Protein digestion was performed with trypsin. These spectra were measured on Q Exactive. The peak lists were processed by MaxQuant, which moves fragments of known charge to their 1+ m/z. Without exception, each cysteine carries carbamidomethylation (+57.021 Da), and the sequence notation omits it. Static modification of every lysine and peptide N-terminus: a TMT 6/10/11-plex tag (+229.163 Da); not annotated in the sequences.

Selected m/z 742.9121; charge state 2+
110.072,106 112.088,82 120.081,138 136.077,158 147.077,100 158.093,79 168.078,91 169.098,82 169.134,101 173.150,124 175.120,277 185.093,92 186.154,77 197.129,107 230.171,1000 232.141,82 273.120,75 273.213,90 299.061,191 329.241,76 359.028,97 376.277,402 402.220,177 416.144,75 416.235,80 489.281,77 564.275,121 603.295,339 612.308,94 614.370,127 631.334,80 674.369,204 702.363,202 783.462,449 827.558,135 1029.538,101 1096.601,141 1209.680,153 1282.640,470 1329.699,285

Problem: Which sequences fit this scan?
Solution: GDSNVPFYK (near certain)

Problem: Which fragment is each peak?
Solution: y1 +K = 376.28 | y4 +PFY = 783.46 | b2 +GD = 402.22 | b4 +SN = 603.30 | b5 +V = 702.36 | a5 = 674.37 | imm(F) = 120.08 | imm(Y) = 136.08 | cleaved tag = 230.17

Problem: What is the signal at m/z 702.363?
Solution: m/z 702.363 corresponds to b5, i.e. the first 5 residues (GDSNV), charge 1+.